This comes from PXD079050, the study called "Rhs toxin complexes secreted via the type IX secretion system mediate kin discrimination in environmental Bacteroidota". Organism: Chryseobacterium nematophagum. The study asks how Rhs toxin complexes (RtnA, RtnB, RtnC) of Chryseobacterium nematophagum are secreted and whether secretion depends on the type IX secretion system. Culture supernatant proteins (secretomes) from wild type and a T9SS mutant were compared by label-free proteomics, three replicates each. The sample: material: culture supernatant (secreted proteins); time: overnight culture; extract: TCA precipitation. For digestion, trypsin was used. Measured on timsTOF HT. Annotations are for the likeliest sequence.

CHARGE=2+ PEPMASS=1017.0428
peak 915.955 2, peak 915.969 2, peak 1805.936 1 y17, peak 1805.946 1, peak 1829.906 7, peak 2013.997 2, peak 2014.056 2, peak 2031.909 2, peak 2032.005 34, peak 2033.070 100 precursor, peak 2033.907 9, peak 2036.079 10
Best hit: NIITPDKENAVALGTSSFR
P(correct): 0.60
Other candidates: none of these [0.40]